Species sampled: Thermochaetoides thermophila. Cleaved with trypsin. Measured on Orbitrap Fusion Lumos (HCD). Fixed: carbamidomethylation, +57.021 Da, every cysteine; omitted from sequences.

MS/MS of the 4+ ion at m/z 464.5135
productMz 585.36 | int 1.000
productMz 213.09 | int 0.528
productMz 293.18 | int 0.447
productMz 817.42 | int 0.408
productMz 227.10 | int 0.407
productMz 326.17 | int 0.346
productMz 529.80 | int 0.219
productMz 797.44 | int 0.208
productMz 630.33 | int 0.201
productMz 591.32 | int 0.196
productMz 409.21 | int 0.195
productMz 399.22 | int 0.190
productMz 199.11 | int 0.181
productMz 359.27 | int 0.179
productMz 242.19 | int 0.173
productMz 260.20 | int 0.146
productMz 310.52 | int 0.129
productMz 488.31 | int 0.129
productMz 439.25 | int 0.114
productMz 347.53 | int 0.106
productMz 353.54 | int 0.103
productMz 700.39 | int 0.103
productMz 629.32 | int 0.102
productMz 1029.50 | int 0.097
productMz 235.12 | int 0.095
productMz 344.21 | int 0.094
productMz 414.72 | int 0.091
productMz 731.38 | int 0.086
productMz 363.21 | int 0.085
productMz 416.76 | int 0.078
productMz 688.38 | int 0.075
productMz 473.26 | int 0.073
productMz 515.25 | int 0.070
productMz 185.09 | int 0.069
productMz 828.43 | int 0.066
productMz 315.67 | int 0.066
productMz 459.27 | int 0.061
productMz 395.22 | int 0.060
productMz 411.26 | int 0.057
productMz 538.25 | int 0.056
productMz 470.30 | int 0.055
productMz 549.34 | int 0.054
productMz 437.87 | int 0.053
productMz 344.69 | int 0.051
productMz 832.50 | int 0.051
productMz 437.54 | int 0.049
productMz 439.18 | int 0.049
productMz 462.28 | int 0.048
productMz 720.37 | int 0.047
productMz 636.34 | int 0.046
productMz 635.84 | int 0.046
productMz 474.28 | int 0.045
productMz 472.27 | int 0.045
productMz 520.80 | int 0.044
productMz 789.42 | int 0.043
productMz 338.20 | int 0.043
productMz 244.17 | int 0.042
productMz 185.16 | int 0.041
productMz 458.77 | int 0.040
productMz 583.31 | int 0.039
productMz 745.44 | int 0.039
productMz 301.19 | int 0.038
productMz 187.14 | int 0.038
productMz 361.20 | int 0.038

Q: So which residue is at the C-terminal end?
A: It is lysine (K).

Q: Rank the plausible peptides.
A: IKPHKVEPEPDPEVLK
Estimated probability: 0.99
Competing matches: -

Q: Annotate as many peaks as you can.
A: 185.09 = internal PD-CO, 199.11 = internal EP-CO, 213.09 = internal PD, 227.10 = internal EP, 235.12 = internal PH, 242.19 = b2, 260.20 = y2, 293.18 = y5^2, 310.52 = b8^3, 326.17 = internal VEP, 353.54 = b9^3, 359.27 = y3, 363.21 = internal KPH, 399.22 = y7^2, 416.76 = b7^2, 439.18 = internal PEPD, 439.25 = internal PEVL, 462.28 = internal PHKV, 470.30 = y4-H2O, 488.31 = y4, 520.80 = b9-H2O^2, 529.80 = b9^2, 538.25 = internal PDPEV, 585.36 = y5, 591.32 = internal PHKVE, 635.84 = b11^2, 636.34 = b11^2 13C, 688.38 = internal PHKVEP, 700.39 = y6, 789.42 = b14-H2O^2, 797.44 = y7, 832.50 = b7

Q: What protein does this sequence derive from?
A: Uncharacterized protein (CTHT_0034390, G0S669, Chaetomium thermophilum), residues 289 to 304.

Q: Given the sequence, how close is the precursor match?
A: m/z calculated: 464.5136. Resulting error: -0.1 ppm.

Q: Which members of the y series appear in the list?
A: y2, y3, y4, y5, y6 and y7.

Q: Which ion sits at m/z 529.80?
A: The annotation at m/z 529.80 is b9^2, which stands for the first 9 residues (IKPHKVEPE), charge 2+.